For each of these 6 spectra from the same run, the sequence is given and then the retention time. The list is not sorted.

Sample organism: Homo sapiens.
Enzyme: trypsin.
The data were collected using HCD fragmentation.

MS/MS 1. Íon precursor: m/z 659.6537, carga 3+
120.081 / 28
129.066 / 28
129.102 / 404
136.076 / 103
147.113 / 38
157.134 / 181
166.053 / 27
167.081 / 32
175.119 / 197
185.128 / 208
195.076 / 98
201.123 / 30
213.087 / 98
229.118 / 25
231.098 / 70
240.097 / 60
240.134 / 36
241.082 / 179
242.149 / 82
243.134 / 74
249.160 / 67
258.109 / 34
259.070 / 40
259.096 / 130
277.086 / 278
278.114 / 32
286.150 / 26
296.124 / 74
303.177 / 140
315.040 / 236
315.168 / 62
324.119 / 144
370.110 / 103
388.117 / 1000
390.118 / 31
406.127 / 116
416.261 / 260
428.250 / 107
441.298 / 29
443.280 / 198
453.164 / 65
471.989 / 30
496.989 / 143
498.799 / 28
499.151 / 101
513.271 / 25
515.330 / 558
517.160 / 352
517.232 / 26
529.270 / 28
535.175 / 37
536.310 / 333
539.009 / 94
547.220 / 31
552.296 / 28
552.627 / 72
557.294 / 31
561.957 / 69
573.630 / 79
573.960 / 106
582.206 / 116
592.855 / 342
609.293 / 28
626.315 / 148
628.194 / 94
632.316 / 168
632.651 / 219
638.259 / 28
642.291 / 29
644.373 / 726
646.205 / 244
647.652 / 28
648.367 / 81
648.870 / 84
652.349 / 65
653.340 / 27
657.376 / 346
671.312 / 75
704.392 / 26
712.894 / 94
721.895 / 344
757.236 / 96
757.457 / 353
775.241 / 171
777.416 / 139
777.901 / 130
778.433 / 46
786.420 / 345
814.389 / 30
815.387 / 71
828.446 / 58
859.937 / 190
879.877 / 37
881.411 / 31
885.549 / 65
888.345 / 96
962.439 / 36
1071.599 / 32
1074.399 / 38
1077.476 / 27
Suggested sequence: EEM(ox)EEELGEKIEVLQR
Estimated confidence: almost certain
Interpreted peaks: 175.119 (y1) | 201.123 (internal EV-CO) | 229.118 (internal EV) | 231.098 (a2) | 241.082 (b2-H2O) | 242.149 (internal LQ) | 243.134 (internal EL) | 259.096 (b2) | 277.086 (internal EM(ox)) | 286.150 (y2-NH3) | 303.177 (y2) | 315.168 (internal GEK) | 388.117 (b3-H2O) | 406.127 (b3) | 416.261 (y3) | 428.250 (internal LGEK) | 443.280 (y7 2+) | 498.799 (y8-H2O 2+) | 515.330 (y4) | 517.160 (b4-H2O) | 535.175 (b4) | 536.310 (y9 2+) | 573.630 (y14 3+) | 573.960 (y14 3+ iso1) | 592.855 (y10 2+) | 644.373 (y5) | 646.205 (b5-H2O) | 648.367 (y11-H2O 2+) | 648.870 (y11-NH3 2+) | 657.376 (y11 2+) | 712.894 (y12-H2O 2+) | 721.895 (y12 2+) | 757.457 (y6) | 775.241 (b6-H2O) | 777.416 (y13-H2O 2+) | 777.901 (y13-NH3 2+) | 786.420 (y13 2+) | 859.937 (y14 2+) | 885.549 (y7) | 1074.399 (b9-H2O)
Eluted at 39.9 min

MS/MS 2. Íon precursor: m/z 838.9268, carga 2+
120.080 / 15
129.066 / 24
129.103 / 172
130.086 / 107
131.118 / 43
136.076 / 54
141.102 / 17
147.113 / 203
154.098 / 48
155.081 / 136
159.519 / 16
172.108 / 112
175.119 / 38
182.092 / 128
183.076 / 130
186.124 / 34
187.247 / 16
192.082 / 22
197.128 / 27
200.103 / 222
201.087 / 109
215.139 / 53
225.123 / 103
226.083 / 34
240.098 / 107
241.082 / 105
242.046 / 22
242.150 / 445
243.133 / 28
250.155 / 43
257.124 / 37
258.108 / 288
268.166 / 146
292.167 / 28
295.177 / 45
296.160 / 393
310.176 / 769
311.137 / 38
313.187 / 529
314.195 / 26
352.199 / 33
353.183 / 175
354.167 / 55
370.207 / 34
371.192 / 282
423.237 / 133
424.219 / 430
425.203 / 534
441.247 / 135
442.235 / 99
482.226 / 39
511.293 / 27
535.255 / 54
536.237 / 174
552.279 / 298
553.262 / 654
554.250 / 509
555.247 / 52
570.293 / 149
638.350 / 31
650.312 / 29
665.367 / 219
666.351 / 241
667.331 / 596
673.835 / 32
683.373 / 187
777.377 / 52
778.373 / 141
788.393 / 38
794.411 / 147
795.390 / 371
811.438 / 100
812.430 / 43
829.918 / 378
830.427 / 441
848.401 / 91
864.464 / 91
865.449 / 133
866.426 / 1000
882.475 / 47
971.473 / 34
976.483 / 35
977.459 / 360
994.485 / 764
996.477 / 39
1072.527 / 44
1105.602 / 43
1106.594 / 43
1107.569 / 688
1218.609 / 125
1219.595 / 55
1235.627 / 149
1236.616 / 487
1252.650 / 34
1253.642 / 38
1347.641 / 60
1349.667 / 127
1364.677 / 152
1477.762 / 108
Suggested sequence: QALQQ(deam)LQAQLEDYK
Estimated confidence: almost certain
Interpreted peaks: 129.103 (y1-H2O) | 130.086 (y1-NH3) | 136.076 (immonium Y) | 147.113 (y1) | 172.108 (a2) | 182.092 (b2-H2O) | 183.076 (b2-NH3) | 200.103 (b2) | 215.139 (internal Q(deam)L-CO) | 242.150 (internal LQ) | 243.133 (internal Q(deam)L) | 258.108 (internal QQ(deam)) | 292.167 (y2-H2O) | 295.177 (b3-H2O) | 296.160 (b3-NH3) | 310.176 (y2) | 313.187 (b3) | 371.192 (internal LQQ(deam)) | 423.237 (b4-H2O) | 424.219 (b4-NH3) | 425.203 (y3) | 441.247 (b4) | 536.237 (y4-H2O) | 552.279 (b5-H2O) | 553.262 (b5-NH3) | 554.250 (y4) | 570.293 (b5) | 650.312 (y5-NH3) | 665.367 (b6-H2O) | 666.351 (b6-NH3) | 667.331 (y5) | 673.835 (y11-H2O 2+) | 683.373 (b6) | 777.377 (y6-H2O) | 778.373 (y6-NH3) | 794.411 (b7-NH3) | 795.390 (y6) | 811.438 (b7) | 829.918 (parent-H2O 2+) | 830.427 (parent-NH3 2+) | 864.464 (b8-H2O) | 865.449 (b8-NH3) | 866.426 (y7) | 882.475 (b8) | 976.483 (y8-H2O) | 977.459 (y8-NH3) | 994.485 (y8) | 1105.602 (b10-H2O) | 1106.594 (b10-NH3) | 1107.569 (y9) | 1218.609 (y10-H2O) | 1219.595 (y10-NH3) | 1235.627 (b11-NH3) | 1236.616 (y10) | 1252.650 (b11) | 1253.642 (b11 iso1) | 1347.641 (y11-NH3) | 1349.667 (b12-H2O) | 1364.677 (y11) | 1477.762 (y12)
Eluted at 48.6 min

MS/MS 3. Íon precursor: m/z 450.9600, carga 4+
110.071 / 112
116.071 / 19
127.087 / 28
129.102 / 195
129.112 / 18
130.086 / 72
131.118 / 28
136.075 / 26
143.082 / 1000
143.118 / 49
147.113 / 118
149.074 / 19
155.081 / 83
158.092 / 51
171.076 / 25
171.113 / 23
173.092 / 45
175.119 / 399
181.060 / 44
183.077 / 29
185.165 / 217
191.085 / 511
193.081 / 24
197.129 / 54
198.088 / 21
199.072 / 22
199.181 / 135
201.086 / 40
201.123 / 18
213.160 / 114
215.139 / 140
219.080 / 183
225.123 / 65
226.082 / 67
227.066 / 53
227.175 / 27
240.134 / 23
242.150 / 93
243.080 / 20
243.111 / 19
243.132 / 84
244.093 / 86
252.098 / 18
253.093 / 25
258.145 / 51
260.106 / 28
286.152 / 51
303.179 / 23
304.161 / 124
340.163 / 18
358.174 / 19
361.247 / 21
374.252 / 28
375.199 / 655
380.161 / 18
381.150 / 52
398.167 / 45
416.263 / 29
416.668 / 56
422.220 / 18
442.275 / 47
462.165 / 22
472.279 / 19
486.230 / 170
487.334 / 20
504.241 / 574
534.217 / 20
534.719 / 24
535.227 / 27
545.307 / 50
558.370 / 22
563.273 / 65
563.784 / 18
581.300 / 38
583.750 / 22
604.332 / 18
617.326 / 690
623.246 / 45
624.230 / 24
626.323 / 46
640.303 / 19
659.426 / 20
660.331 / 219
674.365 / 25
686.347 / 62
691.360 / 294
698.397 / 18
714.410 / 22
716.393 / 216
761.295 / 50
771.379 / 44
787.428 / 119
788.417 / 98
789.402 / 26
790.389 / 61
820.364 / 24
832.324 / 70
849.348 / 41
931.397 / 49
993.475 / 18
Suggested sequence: SMQDATQDHAVLEAER
Estimated confidence: almost certain
Interpreted peaks: 110.071 (immonium H) | 129.112 (immonium R) | 143.118 (internal AV-CO) | 155.081 (internal AT-H2O) | 158.092 (y1-NH3) | 171.113 (internal AV) | 173.092 (internal AT) | 175.119 (y1) | 183.077 (internal EA-H2O) | 185.165 (internal VL-CO) | 191.085 (a2) | 201.086 (internal EA) | 213.160 (internal VL) | 215.139 (internal LE-CO) | 219.080 (b2) | 225.123 (internal LE-H2O) | 243.132 (internal LE) | 244.093 (internal QD) | 253.093 (internal DH) | 260.106 (internal MQ) | 286.152 (y2-H2O) | 304.161 (y2) | 358.174 (y3-NH3) | 375.199 (y3) | 381.150 (internal QDH) | 462.165 (b4) | 486.230 (y4-H2O) | 504.241 (y4) | 534.217 (b10-H2O 2+) | 534.719 (b10-H2O 2+ iso1) | 583.750 (b11-H2O 2+) | 617.326 (y5) | 716.393 (y6) | 787.428 (y7)
Eluted at 24.8 min

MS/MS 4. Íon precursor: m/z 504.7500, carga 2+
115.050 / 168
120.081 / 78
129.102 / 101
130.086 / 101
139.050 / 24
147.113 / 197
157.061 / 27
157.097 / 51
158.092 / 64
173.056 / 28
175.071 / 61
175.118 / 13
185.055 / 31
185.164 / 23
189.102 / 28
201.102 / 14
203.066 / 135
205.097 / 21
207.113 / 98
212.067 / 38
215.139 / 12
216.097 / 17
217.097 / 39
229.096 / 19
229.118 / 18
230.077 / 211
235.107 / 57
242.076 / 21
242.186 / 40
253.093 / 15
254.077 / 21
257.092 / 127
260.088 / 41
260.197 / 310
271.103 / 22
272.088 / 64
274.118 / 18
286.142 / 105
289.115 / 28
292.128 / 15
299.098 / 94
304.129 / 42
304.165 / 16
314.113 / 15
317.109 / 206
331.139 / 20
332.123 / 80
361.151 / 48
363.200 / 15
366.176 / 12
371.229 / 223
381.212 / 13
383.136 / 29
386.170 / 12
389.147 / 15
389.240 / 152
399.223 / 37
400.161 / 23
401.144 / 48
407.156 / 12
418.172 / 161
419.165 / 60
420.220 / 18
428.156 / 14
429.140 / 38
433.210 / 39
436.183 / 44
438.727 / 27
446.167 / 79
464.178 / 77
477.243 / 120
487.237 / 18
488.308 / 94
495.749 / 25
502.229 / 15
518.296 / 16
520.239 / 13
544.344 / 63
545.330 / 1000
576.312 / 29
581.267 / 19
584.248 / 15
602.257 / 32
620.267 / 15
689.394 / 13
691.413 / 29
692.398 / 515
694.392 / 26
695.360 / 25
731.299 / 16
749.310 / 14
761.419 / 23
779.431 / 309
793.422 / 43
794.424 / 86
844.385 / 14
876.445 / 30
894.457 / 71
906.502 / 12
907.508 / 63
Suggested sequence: GGDSFGVQ(deam)IK
Estimated confidence: highly likely
Interpreted peaks: 115.050 (b2) | 120.081 (immonium F) | 129.102 (y1-H2O) | 130.086 (y1-NH3) | 147.113 (y1) | 157.097 (internal GV) | 173.056 (internal GD) | 175.071 (internal DS-CO) | 185.055 (internal DS-H2O) | 203.066 (internal DS) | 205.097 (internal FG) | 207.113 (internal SF-CO) | 212.067 (b3-H2O) | 217.097 (internal SF-H2O) | 229.118 (internal VQ(deam)) | 230.077 (b3) | 235.107 (internal SF) | 242.076 (internal GDS-H2O) | 242.186 (y2-H2O) | 260.088 (internal GDS) | 260.197 (y2) | 274.118 (internal SFG-H2O) | 286.142 (internal GVQ(deam)) | 289.115 (a4) | 292.128 (internal SFG) | 299.098 (b4-H2O) | 304.165 (internal FGV) | 317.109 (b4) | 371.229 (y3-H2O) | 381.212 (y7-H2O 2+) | 389.240 (y3) | 399.223 (internal GVQ(deam)I) | 407.156 (internal GDSF) | 433.210 (internal FGVQ(deam)) | 436.183 (a5) | 438.727 (y8-H2O 2+) | 446.167 (b5-H2O) | 464.178 (b5) | 488.308 (y4) | 495.749 (parent-H2O 2+) | 545.330 (y5) | 602.257 (b7-H2O) | 620.267 (b7) | 692.398 (y6) | 731.299 (b8-H2O) | 749.310 (b8) | 761.419 (y7-H2O) | 779.431 (y7) | 844.385 (b9-H2O) | 876.445 (y8-H2O) | 894.457 (y8)
Eluted at 36.5 min

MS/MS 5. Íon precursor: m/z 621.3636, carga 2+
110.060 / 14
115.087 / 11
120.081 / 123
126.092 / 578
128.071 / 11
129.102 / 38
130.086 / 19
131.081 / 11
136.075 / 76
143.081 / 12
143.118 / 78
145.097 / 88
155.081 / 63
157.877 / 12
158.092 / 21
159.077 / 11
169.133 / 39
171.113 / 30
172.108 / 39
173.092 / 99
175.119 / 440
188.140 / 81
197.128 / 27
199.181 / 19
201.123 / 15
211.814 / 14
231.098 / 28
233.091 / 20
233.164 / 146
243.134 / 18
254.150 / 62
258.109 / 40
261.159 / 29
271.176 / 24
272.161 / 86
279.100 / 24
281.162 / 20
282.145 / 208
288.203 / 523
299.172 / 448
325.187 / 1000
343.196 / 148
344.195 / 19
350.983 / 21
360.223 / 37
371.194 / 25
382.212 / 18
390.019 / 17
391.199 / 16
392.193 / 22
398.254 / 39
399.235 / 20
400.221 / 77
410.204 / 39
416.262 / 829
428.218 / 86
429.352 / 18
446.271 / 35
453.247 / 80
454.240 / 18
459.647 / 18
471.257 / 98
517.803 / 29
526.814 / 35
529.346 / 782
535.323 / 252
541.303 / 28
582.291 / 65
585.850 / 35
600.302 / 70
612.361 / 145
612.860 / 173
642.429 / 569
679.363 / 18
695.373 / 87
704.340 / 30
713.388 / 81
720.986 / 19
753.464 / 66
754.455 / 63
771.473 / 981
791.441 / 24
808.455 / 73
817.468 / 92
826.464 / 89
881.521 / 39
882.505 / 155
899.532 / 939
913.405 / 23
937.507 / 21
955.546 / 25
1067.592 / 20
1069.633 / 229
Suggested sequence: ATK(ac)QELLQLR
Estimated confidence: almost certain
Interpreted peaks: 126.092 (immonium K(ac)-NH3) | 143.118 (immonium K(ac)) | 145.097 (a2) | 155.081 (b2-H2O) | 158.092 (y1-NH3) | 173.092 (b2) | 175.119 (y1) | 243.134 (internal EL) | 254.150 (internal TK(ac)-H2O) | 258.109 (internal QE) | 271.176 (y2-NH3) | 272.161 (internal TK(ac)) | 288.203 (y2) | 299.172 (internal K(ac)Q) | 325.187 (b3-H2O) | 343.196 (b3) | 371.194 (internal QEL) | 382.212 (internal TK(ac)Q-H2O) | 398.254 (y3-H2O) | 399.235 (y3-NH3) | 400.221 (internal TK(ac)Q) | 416.262 (y3) | 453.247 (b4-H2O) | 471.257 (b4) | 526.814 (y8-NH3 2+) | 529.346 (y4) | 535.323 (y8 2+) | 582.291 (b5-H2O) | 585.850 (y9 2+) | 600.302 (b5) | 612.361 (parent-H2O 2+) | 612.860 (parent-H2O 2+ iso1) | 642.429 (y5) | 695.373 (b6-H2O) | 713.388 (b6) | 753.464 (y6-H2O) | 771.473 (y6) | 808.455 (b7-H2O) | 826.464 (b7) | 881.521 (y7-H2O) | 882.505 (y7-NH3) | 899.532 (y7) | 937.507 (b8-NH3) | 1069.633 (y8)
Eluted at 42.1 min

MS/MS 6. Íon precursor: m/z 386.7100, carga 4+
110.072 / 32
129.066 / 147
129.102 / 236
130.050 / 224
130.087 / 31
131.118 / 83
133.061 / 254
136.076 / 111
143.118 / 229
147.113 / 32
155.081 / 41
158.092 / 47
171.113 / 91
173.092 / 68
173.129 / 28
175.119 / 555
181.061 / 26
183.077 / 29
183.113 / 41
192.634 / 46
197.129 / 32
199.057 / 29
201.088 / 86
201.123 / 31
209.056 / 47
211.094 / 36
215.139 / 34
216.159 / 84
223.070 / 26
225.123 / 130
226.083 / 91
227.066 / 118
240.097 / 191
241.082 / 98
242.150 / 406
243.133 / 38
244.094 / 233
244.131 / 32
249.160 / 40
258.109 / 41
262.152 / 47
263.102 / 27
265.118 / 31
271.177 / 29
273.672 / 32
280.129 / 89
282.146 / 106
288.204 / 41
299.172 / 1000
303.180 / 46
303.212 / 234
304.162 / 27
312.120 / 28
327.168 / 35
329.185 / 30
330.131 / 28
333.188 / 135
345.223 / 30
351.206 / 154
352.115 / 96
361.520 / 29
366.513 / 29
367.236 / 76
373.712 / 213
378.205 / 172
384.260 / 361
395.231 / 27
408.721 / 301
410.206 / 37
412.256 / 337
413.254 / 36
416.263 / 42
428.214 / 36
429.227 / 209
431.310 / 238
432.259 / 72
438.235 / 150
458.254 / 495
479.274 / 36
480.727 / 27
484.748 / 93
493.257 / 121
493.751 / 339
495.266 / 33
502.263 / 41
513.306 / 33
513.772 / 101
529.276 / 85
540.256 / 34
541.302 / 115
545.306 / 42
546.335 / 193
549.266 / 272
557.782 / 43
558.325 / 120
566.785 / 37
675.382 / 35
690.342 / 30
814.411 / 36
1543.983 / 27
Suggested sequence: LQGLEQEAEN(deam)KKR
Estimated confidence: highly likely
Interpreted peaks: 143.118 (internal GL-CO) | 158.092 (y1-NH3) | 171.113 (internal GL) | 173.092 (internal EA-CO) | 175.119 (y1) | 183.077 (internal EA-H2O) | 201.088 (internal EA) | 215.139 (internal LE-CO) | 216.159 (y3 2+) | 225.123 (b2-NH3) | 240.097 (internal EQ-H2O) | 242.150 (b2) | 243.133 (internal LE) | 244.131 (internal N(deam)K) | 258.109 (internal EQ) | 271.177 (a3) | 273.672 (y4 2+) | 282.146 (b3-NH3) | 299.172 (b3) | 303.212 (y2) | 312.120 (internal EAE-H2O) | 329.185 (y5-H2O 2+) | 330.131 (internal EAE) | 373.712 (y6 2+) | 384.260 (a4) | 395.231 (b4-NH3) | 412.256 (b4) | 428.214 (internal QGLE) | 429.227 (y7-H2O 2+) | 431.310 (y3) | 438.235 (y7 2+) | 493.257 (y8-H2O 2+) | 493.751 (y8-NH3 2+) | 502.263 (y8 2+) | 513.306 (a5) | 541.302 (b5) | 546.335 (y4) | 557.782 (y9-H2O 2+) | 566.785 (y9 2+) | 675.382 (y5)
Eluted at 23.0 min